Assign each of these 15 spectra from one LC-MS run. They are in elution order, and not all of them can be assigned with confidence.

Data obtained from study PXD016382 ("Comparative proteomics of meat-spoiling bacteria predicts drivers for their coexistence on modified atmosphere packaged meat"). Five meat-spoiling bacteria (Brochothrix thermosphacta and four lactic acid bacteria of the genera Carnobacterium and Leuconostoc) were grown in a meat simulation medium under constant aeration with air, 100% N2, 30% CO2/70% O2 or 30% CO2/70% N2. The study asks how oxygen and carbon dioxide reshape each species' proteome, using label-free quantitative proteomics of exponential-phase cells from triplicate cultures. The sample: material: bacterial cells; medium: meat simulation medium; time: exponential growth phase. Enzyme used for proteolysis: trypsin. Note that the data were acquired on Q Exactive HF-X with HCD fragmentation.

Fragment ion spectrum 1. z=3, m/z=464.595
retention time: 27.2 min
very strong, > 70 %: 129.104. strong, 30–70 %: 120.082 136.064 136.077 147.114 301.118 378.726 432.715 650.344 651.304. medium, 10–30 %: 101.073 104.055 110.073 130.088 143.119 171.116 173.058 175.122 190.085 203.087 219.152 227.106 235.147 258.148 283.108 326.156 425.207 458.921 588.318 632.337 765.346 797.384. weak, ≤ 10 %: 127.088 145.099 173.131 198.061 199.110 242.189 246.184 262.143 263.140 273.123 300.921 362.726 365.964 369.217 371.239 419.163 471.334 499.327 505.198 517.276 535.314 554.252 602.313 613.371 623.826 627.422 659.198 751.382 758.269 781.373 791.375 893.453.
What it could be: {"KSGIIKNPEYDK": "very strong, 99%"}
Chemical formula: C62H102N16O20
Explained intensity: 41%
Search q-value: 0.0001
Peak labels:
129.104,y1-H2O
130.088,y1-NH3
136.077,imm. Y
147.114,y1
199.110,b2-NH3
258.148,int SGI
262.143,y2
326.156,y5++
362.726,b7-NH3++
369.217,b4-NH3
371.239,b7++
425.207,y3
458.921,parent-NH3+++
471.334,a5
499.327,b5
505.198,int PEYD
554.252,y4
623.826,y11-NH3++
627.422,b6
632.337,y11++
651.304,y5
765.346,y6
893.453,y7

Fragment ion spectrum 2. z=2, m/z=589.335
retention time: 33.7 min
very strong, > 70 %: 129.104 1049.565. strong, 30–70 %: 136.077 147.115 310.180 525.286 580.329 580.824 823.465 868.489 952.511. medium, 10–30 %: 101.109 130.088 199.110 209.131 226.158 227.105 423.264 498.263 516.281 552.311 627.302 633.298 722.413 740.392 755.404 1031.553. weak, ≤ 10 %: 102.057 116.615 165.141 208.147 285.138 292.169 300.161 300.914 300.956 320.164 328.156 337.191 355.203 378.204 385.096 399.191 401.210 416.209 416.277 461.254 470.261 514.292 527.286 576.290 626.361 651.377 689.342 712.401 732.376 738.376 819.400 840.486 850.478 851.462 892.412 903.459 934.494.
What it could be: {"KPETAVELYK": "very strong, 99%"}
Chemical formula: C54H88N12O17
Explained intensity: 89%
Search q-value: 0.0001
Peak labels:
101.109,a1
102.057,imm. E
129.104,y1-H2O
130.088,y1-NH3
136.077,imm. Y
147.115,y1
199.110,int PE-CO
208.147,b2-H2O
209.131,b2-NH3
226.158,b2
227.105,int PE
292.169,y2-H2O
300.161,int AVE
310.180,y2
328.156,int PET
337.191,b3-H2O
355.203,b3
378.204,b7++
399.191,int PETA
401.210,int ETAV
423.264,y3
498.263,int PETAV
516.281,b9++
525.286,y9++
527.286,b5
552.311,y4
580.329,parent-H2O++
580.824,parent-NH3++
626.361,b6
627.302,int PETAVE
651.377,y5
722.413,y6
738.376,b7-NH3
755.404,b7
823.465,y7
850.478,b8-H2O
851.462,b8-NH3
868.489,b8
934.494,y8-H2O
952.511,y8
1031.553,b9
1049.565,y9

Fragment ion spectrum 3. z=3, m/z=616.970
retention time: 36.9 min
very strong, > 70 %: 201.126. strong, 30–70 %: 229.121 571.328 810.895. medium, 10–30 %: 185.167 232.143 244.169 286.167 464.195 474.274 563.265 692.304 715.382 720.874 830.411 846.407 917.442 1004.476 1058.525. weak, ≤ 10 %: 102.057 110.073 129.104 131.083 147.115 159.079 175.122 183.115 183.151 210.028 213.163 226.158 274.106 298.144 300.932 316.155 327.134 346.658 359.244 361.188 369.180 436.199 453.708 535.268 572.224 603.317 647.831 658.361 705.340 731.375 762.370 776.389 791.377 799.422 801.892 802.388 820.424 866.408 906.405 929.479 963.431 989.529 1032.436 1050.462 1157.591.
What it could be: {"VEPNDHVEVDGSPIEGR": "very strong, 99%"}
Chemical formula: C77H121N23O30
Explained intensity: 66%
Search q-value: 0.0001
Peak labels:
102.057,imm. E
110.073,imm. H
175.122,y1
201.126,a2
229.121,b2
232.143,y2
286.167,y5++
327.134,int PND
346.658,b6++
361.188,y3
464.195,int PNDH
474.274,y4
563.265,int PNDHV
571.328,y5
647.831,y12++
658.361,y6
692.304,b6
705.340,y13++
715.382,y7
762.370,y14++
791.377,b7
801.892,y15-H2O++
802.388,y15-NH3++
810.895,y15++
830.411,y8
866.408,y16-H2O++
929.479,y9
1058.525,y10
1157.591,y11
Further peaks fit a co-eluting peptide: DLSADQEDAIR, charge 2, m/z 616.80; its peaks: b3 316.155, y3 359.244, y5 603.317, y6 731.375, y7 846.407, y8 917.442, y9 1004.476

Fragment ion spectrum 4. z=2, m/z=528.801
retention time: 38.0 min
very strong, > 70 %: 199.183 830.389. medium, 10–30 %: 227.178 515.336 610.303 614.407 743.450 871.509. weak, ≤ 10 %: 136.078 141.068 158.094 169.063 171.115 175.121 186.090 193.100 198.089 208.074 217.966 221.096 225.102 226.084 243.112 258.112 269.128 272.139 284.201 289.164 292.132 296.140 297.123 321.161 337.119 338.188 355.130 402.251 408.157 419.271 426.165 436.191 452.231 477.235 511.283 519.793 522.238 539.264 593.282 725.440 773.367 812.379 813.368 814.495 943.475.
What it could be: {"ANGAEVLINR": "very strong, 99%"}
Chemical formula: C44H77N15O15
Explained intensity: 28%
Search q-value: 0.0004
Peak labels:
158.094,a2
169.063,b2-NH3
175.121,y1
186.090,b2
225.102,b3-H2O
226.084,b3-NH3
243.112,b3
258.112,int GAE
272.139,y2-NH3
289.164,y2
296.140,b4-H2O
297.123,b4-NH3
402.251,y3
426.165,b5-NH3
515.336,y4
519.793,parent-H2O++
614.407,y5
725.440,y6-H2O
743.450,y6
814.495,y7
871.509,y8

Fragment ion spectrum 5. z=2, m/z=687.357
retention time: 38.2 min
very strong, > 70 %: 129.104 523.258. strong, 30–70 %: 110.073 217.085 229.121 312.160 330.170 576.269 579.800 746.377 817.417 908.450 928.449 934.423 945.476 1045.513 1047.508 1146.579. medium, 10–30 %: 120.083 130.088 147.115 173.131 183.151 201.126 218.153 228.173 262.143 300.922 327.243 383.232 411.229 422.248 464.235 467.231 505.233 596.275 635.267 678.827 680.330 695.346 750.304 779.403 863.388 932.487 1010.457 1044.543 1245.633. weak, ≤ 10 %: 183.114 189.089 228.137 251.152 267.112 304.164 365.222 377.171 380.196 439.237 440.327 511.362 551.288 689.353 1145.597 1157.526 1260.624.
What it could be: {"IDTVQAGLAGADDK": "very strong, 99%"}
Chemical formula: C57H96N16O23
Explained intensity: 40%
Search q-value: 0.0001
Peak labels:
129.104,y1-H2O
130.088,y1-NH3
147.115,y1
201.126,a2
229.121,b2
262.143,y2
312.160,b3-H2O
330.170,b3
377.171,y3
411.229,b4-H2O
464.235,y10-H2O++
505.233,y5
576.269,y6
689.353,y7
746.377,y8
817.417,y9
928.449,y10-NH3
945.476,y10
1044.543,y11
1145.597,y12
1260.624,y13
Further peaks fit a co-eluting peptide: SEIHEVEEGFAK, charge 2, m/z 687.84; its peaks: b2 217.085, y2 218.153, y3 365.222, y4 422.248, b4 467.231, y5 551.288, b5 596.275, y6 680.330, b6 695.346, y7 779.403, y8 908.450, b9 1010.457, y9 1045.513, b10 1157.526

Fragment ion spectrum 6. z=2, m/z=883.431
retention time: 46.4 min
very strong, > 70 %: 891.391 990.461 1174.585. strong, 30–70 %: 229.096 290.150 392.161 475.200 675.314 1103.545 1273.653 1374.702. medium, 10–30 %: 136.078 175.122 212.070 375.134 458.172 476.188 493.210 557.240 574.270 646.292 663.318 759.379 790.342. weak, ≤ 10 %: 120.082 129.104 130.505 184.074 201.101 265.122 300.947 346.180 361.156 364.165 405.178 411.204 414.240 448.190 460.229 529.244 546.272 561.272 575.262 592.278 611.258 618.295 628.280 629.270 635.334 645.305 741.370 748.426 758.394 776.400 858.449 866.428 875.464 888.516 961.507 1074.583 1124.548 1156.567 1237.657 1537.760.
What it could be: {"NNYTVALVTDGGGVDDR": "very strong, 99%"}
Chemical formula: C73H116N22O29
Explained intensity: 85%
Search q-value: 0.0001
Peak labels:
136.078,imm. Y
175.122,y1
201.101,a2
212.070,b2-NH3
229.096,b2
265.122,int YT
290.150,y2
364.165,a3
375.134,b3-NH3
392.161,b3
405.178,y3
475.200,b4-H2O
476.188,b4-NH3
493.210,b4
561.272,y5
574.270,b5-H2O
592.278,b5
618.295,y6
645.305,b6-H2O
646.292,b6-NH3
663.318,b6
675.314,y7
758.394,b7-H2O
759.379,b7-NH3
776.400,b7
790.342,y8
858.449,b8-NH3
875.464,b8
891.391,y9
990.461,y10
1103.545,y11
1156.567,y12-H2O
1174.585,y12
1273.653,y13
1374.702,y14
1537.760,y15

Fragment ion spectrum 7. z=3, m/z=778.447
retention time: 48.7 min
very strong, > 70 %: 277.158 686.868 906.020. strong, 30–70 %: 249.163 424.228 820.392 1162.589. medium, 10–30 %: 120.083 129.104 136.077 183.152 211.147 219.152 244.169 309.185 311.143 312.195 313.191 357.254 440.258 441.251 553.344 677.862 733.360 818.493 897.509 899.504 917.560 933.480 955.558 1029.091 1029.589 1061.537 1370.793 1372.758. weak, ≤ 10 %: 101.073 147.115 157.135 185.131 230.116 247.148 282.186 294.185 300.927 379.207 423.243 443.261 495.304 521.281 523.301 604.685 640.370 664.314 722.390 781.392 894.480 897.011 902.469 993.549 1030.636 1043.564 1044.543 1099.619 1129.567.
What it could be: {"IYFVPSKQPDQIVTMTKPLK": "strong, 90%"}
Chemical formula: C109H177N25O29S
Explained intensity: 54%
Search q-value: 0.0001
Peak labels:
101.073,imm. Q
120.083,imm. F
129.104,y1-H2O
136.077,imm. Y
147.115,y1
183.152,int PL-CO
211.147,int PL
219.152,int FV-CO
247.148,int FV
249.163,a2
277.158,b2
311.143,int YF
313.191,int PSK
357.254,y3
424.228,b3
441.251,int PSKQ
495.304,a4
523.301,b4
818.493,y7
897.011,y16-H2O++
897.509,y16-NH3++
906.020,y16++
917.560,y8
955.558,y17++
1029.091,y18++
1029.589,y18++ 13C
1043.564,b9-NH3
1370.793,y12
Further peaks fit a co-eluting peptide: IAPLTQLSPDNYPK, charge 2, m/z 778.93; its peaks: b2 185.131, y2 244.169, b3 282.186, y4 521.281, y6 733.360, y7 820.392, y8 933.480, y9 1061.537, y10 1162.589

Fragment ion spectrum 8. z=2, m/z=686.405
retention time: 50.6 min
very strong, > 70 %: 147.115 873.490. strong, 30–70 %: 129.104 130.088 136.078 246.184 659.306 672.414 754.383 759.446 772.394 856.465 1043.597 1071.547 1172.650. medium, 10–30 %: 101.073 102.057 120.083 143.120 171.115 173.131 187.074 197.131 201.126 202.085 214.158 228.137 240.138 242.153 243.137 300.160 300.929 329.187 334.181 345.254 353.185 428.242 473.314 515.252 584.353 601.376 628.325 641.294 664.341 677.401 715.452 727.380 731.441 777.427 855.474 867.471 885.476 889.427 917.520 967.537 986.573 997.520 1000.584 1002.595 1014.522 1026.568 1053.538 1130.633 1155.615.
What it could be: {"QLQGTITAGELLK": "strong, 90%"}
Chemical formula: C60H106N16O20
Explained intensity: 21%
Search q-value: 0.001
Peak labels:
101.073,a1
102.057,imm. E
129.104,y1-H2O
130.088,y1-NH3
147.115,y1
214.158,a2
242.153,b2
353.185,b3-NH3
677.401,parent-H2O++
731.441,y7
1002.595,y10

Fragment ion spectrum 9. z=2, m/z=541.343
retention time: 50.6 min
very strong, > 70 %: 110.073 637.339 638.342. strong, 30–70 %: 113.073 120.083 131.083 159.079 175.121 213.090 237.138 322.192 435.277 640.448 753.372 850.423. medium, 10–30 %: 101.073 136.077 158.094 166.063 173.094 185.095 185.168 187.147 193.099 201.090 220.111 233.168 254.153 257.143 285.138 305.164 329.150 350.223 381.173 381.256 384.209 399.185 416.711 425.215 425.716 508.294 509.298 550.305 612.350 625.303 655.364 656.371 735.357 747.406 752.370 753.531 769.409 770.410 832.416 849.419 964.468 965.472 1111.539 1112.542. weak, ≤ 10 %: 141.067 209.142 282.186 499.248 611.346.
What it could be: {"AEQLPAIVLK": "strong, 90%"}
Chemical formula: C50H88N12O14
Explained intensity: 8%
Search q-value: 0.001
Peak labels:
173.094,a2
201.090,b2
329.150,b3
640.448,y6
753.531,y7

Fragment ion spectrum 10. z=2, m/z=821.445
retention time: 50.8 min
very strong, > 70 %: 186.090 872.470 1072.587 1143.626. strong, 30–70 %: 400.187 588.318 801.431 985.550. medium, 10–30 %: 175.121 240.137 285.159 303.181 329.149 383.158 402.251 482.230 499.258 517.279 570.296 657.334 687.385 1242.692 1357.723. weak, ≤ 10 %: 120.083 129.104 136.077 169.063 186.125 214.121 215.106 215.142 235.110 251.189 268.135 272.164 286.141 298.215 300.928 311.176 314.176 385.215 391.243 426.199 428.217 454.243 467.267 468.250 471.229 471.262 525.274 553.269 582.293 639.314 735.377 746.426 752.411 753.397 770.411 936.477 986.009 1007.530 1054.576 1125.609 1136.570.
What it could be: {"ANVDVASLANVADVQR": "very strong, 99%"}
Chemical formula: C68H116N22O25
Explained intensity: 85%
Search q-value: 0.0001
Peak labels:
169.063,b2-NH3
175.121,y1
186.090,b2
186.125,int NV-CO
214.121,int NV
215.106,int VD
268.135,b3-NH3
272.164,int ASL
285.159,b3
286.141,int DVA
303.181,y2
314.176,int VDV
329.149,int NVD
383.158,b4-NH3
385.215,int VDVA
400.187,b4
402.251,y3
428.217,int NVDV
471.262,a5
482.230,b5-NH3
499.258,b5
517.279,y4
553.269,b6-NH3
570.296,b6
588.318,y5
639.314,b7-H2O
657.334,b7
687.385,y6
770.411,b8
801.431,y7
872.470,y8
985.550,y9
1054.576,y10-H2O
1072.587,y10
1125.609,b12
1143.626,y11
1242.692,y12
1357.723,y13

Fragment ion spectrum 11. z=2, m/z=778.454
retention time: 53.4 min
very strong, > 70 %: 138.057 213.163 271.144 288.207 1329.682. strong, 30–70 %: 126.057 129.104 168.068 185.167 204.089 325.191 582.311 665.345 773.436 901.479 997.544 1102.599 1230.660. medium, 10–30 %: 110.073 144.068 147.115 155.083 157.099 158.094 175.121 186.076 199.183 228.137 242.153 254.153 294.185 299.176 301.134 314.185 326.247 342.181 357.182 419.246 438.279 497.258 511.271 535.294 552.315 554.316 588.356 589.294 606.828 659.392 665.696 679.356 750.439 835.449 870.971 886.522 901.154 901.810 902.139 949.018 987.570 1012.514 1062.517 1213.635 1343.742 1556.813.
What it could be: {"VLIQDTLNASNVLR": "very strong, 99%"}
Chemical formula: C67H118N20O22
Explained intensity: 32%
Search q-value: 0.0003
Peak labels:
158.094,y1-NH3
175.121,y1
185.167,a2
213.163,b2
288.207,y2
299.176,int LNA
326.247,b3
357.182,int IQD
552.315,b5-NH3
588.356,y5
606.828,y11-H2O++
659.392,y6
773.436,y7
886.522,y8
987.570,y9
1102.599,y10
1213.635,y11-NH3
1230.660,y11
1343.742,y12
Further peaks fit a co-eluting peptide: GVNAPGVAINLPGITEKDADDIR, charge 3, m/z 779.09; its peaks: b2 157.099, b3 271.144, b4 342.181, y9 1062.517, y12 1329.682, y14 1556.813

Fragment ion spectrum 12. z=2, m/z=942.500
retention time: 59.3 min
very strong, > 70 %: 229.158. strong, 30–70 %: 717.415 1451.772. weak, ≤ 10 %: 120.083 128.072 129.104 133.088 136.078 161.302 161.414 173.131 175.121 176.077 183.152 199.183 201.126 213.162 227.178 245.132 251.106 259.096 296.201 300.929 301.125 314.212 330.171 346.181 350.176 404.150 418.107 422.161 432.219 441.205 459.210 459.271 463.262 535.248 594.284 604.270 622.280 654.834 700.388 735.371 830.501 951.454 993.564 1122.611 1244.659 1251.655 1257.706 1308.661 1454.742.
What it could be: {"ILSYVPFISQSM[+15.9949]MPVR": "weak, 50%", "ILSYVPFISQSMM[+15.9949]PVR": "weak, 40%"}
Too few site-determining ions to place the modification firmly.
Peak labels, assuming the first:
120.083,imm. F
136.078,imm. Y
175.121,y1
199.183,a2
227.178,b2
296.201,b3-H2O
314.212,b3
459.271,b4-H2O
654.834,y11++
951.454,y8
1244.659,y11-CH4SO
1308.661,y11

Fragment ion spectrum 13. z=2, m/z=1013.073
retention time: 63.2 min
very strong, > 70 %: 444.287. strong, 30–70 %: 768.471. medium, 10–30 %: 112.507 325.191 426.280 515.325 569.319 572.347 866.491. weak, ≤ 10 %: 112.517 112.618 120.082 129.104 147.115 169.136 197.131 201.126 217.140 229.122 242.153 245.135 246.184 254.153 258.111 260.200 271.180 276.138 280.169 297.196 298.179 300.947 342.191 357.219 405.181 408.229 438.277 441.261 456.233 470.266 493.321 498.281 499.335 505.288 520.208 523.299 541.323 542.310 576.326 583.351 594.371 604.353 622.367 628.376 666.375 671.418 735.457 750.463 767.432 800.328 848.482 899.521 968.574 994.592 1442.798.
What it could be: {"DILQIIEDKTDIPVGDLK": "strong, 90%"}
Chemical formula: C90H153N21O31
Explained intensity: 6%
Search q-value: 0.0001
Peak labels:
129.104,y1-H2O
147.115,y1
201.126,a2
229.122,b2
260.200,y2
357.219,y3-H2O
470.266,b4
576.326,b10-H2O++
583.351,b5
628.376,y6
1442.798,y13

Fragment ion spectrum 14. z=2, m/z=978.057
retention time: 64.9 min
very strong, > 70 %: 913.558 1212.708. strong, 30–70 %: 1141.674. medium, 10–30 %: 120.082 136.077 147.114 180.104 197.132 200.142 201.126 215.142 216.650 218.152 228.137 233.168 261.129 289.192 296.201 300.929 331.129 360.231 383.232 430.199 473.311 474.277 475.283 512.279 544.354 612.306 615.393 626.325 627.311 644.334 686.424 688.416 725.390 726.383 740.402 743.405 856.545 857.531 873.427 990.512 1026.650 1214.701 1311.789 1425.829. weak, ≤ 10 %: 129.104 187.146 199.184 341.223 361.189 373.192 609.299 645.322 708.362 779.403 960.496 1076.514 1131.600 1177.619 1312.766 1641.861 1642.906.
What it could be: {"LTVSENVADLGGLAAALAAAK": "very strong, 99%"}
Chemical formula: C85H147N23O29
Explained intensity: 67%
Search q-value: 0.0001
Peak labels:
129.104,y1-H2O
147.114,y1
187.146,a2
197.132,b2-H2O
200.142,y2-H2O
201.126,y2-NH3
215.142,b2
218.152,y2
228.137,int LGG
289.192,y3
296.201,b3-H2O
331.129,int SEN
341.223,int LGGL
360.231,y4
383.232,b4-H2O
430.199,int VSEN
473.311,y5
512.279,b5-H2O
544.354,y6
615.393,y7
626.325,b6-H2O
627.311,b6-NH3
644.334,b6
686.424,y8
725.390,b7-H2O
726.383,b7-NH3
743.405,b7
856.545,y10
913.558,y11
1026.650,y12
1141.674,y13
1212.708,y14
1311.789,y15
1425.829,y16

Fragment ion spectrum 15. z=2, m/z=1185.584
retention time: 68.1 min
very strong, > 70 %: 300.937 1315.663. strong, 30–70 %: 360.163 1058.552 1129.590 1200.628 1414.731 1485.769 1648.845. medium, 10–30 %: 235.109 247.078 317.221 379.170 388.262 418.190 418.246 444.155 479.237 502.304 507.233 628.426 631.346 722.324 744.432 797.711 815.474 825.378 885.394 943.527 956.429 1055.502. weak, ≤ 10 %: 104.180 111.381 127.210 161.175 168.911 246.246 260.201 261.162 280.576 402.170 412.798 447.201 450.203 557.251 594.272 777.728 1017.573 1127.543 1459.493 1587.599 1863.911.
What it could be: {"MDLFSQYAVDAADQALENAGLK": "very strong, 99%"}
Chemical formula: C103H160N26O36S
Explained intensity: 71%
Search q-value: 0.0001
Peak labels:
235.109,int FS
247.078,b2
260.201,y2
261.162,int LF
317.221,y3
360.163,b3
388.262,y4
450.203,int SQYA
479.237,a4
502.304,y5
507.233,b4
594.272,b5
631.346,y6
722.324,b6
744.432,y7
815.474,y8
885.394,b7
943.527,y9
956.429,b8
1055.502,b9
1058.552,y10
1129.590,y11
1200.628,y12
1315.663,y13
1414.731,y14
1485.769,y15
1648.845,y16
1863.911,y18